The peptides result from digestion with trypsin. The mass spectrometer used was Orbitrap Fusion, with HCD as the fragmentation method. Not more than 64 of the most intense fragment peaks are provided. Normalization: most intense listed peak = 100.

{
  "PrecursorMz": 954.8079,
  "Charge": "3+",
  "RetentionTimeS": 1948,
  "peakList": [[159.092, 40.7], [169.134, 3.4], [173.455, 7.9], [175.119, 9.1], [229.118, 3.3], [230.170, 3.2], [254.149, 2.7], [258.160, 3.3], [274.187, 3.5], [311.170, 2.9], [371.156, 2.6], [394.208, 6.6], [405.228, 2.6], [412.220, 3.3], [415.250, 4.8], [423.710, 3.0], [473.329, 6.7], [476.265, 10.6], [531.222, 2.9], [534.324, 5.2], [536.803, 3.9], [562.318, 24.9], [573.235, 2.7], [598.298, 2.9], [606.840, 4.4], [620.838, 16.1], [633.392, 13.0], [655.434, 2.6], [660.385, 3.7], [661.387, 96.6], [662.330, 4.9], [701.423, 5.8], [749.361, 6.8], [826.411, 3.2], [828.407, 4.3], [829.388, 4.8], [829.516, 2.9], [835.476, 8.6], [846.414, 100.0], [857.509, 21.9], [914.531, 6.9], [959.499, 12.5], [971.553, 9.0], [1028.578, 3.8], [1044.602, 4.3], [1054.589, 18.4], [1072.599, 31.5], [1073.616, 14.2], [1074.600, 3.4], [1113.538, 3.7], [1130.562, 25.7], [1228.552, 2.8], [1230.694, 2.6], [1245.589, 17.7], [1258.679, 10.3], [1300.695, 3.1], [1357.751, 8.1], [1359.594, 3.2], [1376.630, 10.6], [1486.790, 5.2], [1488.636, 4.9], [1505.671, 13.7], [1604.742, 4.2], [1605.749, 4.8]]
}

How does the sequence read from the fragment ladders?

For precursor m/z 954.8079 and charge 3+: neutral mass 2861.402 Da.

y series, reading in from the C-terminus, initial value water plus a proton (19.018):
y1 175.119: +156.101 = R
y2 274.187: +99.068 = V
y3 405.228: +131.041 = M
y4 476.265: +71.037 = A
y(n) 662.330: +186.065 = a gap that fits W, or A + D, or E + G (order open)
y(n) 749.361: +87.031 = S
y(n) 846.414: +97.053 = P
y(n) 959.499: +113.085 = L/I
y(n) 1130.562: +171.063 = a gap that fits G + N (order open)
y(n) 1245.589: +115.027 = D
y(n) 1376.630: +131.041 = M
y(n) 1505.671: +129.041 = E
y(n) 1604.742: +99.071 = V
Last y ion to whole peptide (MH+): 1257.67 = a stretch that the mass alone does not identify

b series | from N-terminus | start H+ (1.007):
b2 415.250: +414.243 = a gap that fits A + N, or G + Q, after taking off the terminal +229.16 (order open)
b3 562.318: +147.068 = F
b4 661.387: +99.069 = V
b6 857.509: +196.122 = a gap that fits P + V (order open)
b7 914.531: +57.022 = G
b8 971.553: +57.022 = G
b9 1072.599: +101.046 = T
b10 1258.679: +186.080 = W
b11 1357.751: +99.072 = V
b12 1486.790: +129.039 = E

These steps get as far as <gap 414.243>FV<gap 196.122>GGTWVEMD<gap 171.063>LPS<gap 186.065>AMVR, leaving the gaps open. I and L are not distinguished.

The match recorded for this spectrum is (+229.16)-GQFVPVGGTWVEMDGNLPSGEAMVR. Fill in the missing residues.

414.243: (+229.16)-GQ, 414.243 by calculation
196.122: PV, 196.121 by calculation
171.063: GN, 171.064 by calculation
186.065: GE, 186.064 by calculation
Total: 2861.404 Da calculated, 2861.402 Da from the precursor.

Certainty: almost certain, 99%
Ion assignments:
159.092  immonium W
175.119  y(1)
229.118  VE internal
230.170  tag ion
254.149  PVG internal
274.187  y(2)
311.170  PVGG internal
371.156  PSGE internal
405.228  y(3)
412.220  NLPS internal
415.250  b(2)
423.710  y(8)²⁺
476.265  y(4)
534.324  a(3)
562.318  b(3)
573.235  PSGEAM internal
598.298  PVGGTW internal
633.392  a(4)
661.387  b(4)
662.330  y(6)
749.361  y(7)
828.407  y(8)-H2O
829.388  y(8)-NH3
829.516  a(6)
846.414  y(8)
857.509  b(6)
914.531  b(7)
959.499  y(9)
971.553  b(8)
1044.602  a(9)
1054.589  b(9)-H2O
1072.599  b(9)
1113.538  y(11)-NH3
1130.562  y(11)
1228.552  y(12)-NH3
1245.589  y(12)
1258.679  b(10)
1357.751  b(11)
1359.594  y(13)-NH3
1376.630  y(13)
1486.790  b(12)
1488.636  y(14)-NH3
1505.671  y(14)
1604.742  y(15)
1605.749  y(15)+i